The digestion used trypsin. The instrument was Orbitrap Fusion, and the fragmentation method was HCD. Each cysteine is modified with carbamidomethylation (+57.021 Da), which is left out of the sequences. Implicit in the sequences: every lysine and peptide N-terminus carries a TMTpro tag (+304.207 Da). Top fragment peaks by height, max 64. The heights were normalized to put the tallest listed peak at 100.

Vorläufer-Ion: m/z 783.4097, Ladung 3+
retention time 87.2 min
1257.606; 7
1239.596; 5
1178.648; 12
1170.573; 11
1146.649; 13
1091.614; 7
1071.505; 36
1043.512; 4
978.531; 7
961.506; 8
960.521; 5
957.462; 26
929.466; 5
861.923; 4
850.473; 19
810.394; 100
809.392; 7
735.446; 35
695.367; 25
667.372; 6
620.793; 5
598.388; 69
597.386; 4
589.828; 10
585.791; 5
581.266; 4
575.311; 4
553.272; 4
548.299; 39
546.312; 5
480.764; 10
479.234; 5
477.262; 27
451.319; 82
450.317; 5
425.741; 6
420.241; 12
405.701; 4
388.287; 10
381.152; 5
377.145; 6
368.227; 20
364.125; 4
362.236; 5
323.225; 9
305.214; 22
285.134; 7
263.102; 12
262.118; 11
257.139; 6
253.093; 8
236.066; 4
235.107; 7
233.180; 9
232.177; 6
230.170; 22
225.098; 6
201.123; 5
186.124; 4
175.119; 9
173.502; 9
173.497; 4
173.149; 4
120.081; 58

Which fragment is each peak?
451.319 is y(1) +K; 598.388 is y(2) +F; 735.446 is y(3) +H; 368.227 is y(3) 2+; 850.473 is y(4) +D; 425.741 is y(4) 2+; 978.531 is y(5) +Q; 1091.614 is y(6) +L; 546.312 is y(6) 2+; 1178.648 is y(7) +S; 589.828 is y(7) 2+; 362.236 is b(1) +G; 477.262 is b(2) +D; 548.299 is b(3) +A; 695.367 is b(4) +F; 810.394 is b(5) +D; 957.462 is b(6) +F; 1071.505 is b(7) +N; 1170.573 is b(8) +V; 1257.606 is b(9) +S; 960.521 is y(5)-H2O; 961.506 is y(5)-NH3; 480.764 is y(5)-H2O 2+; 1239.596 is b(9)-H2O; 667.372 is a(4); 929.466 is a(6); 1043.512 is a(7); 201.123 is internal SL; 225.098 is internal DH-CO; 235.107 is internal FD-CO; 253.093 is internal DH; 257.139 is internal HF-CO; 262.118 is internal FN; 263.102 is internal FD; 285.134 is internal HF; 377.145 is internal DFN; 381.152 is internal QDH; 120.081 is Imm-F; 305.214 is whole tag

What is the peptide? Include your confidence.
GDAFDFNVSLQDHFK
P(correct): 99%

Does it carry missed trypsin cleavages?
None.

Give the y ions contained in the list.
y1, y2, y3, y4, y5, y6 and y7.

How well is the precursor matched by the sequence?
Compared with the calculated m/z (783.4104), the error amounts to -0.9 ppm.

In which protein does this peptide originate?
Adaptin ear-binding coat-associated protein 1 (Necap1, P69682), residues 114 to 128.